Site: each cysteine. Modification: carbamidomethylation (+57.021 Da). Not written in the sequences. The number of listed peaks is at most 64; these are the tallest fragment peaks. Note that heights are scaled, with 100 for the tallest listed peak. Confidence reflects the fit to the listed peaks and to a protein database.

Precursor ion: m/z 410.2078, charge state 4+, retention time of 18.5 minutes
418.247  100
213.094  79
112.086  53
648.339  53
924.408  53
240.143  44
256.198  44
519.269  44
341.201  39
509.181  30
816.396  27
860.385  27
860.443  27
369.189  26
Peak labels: y3 +KDR at 418.247; y5 +ET at 648.339; y7 +M[+15.9949]E at 924.408; imm R-NH3 at 112.086
Hits: {"ELITEKM[+15.9949]EETKDR": 0.90}
Formula: C67H116N18O27S | Precursor error: +2.6 ppm | Backbone bonds with an ion: 3 of 12 | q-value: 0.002 | Source protein: Protein FAM210A (Fam210a, Q8BGY7) | Protein's organism: Mus musculus | Measured neutral mass: 1636.802 Da

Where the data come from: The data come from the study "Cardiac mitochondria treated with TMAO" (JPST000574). Sampled organism(s): Mus musculus. The study asks whether trimethylamine N-oxide (TMAO), elevated when brown adipose tissue fails in heart failure, impairs cardiac mitochondria. Cardiac mitochondrial fractions from wild-type mice infused with TMAO or PBS were separated by SDS-PAGE; each lane was cut into 7 gel sections and each section digested and injected in duplicate. Proteolysis was carried out with trypsin. Instrument | TripleTOF 5600.